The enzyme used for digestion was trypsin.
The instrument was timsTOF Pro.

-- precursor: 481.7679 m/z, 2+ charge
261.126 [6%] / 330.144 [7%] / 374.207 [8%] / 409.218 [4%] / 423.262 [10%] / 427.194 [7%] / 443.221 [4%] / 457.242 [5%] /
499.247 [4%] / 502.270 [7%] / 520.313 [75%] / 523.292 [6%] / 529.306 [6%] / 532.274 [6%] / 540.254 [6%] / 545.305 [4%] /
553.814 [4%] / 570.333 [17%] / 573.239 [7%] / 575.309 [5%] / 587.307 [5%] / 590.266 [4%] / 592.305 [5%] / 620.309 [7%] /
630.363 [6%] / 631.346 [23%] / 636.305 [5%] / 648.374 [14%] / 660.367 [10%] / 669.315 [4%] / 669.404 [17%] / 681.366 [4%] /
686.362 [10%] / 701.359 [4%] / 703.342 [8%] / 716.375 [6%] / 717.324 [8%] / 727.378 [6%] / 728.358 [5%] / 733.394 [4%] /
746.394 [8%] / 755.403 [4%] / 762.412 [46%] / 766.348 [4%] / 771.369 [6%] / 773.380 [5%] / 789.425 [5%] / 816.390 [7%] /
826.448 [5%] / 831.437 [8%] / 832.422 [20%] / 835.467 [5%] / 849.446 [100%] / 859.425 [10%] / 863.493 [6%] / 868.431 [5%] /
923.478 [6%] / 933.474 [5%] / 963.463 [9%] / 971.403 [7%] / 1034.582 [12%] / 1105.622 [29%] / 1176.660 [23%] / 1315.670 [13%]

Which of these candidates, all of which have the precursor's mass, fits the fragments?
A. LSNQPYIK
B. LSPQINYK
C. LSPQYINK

Final answer: A, LSNQPYIK.

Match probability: 99%
Peak labels:
  374.21 internal PYI
  423.26 y(3)
  427.19 internal SNQP
  443.22 b(4)
  502.27 internal QPYI
  520.31 y(4)
  631.35 y(5)-NH3
  648.37 y(5)
  703.34 b(6)
  762.41 y(6)
  831.44 y(7)-H2O
  832.42 y(7)-NH3
  849.45 y(7)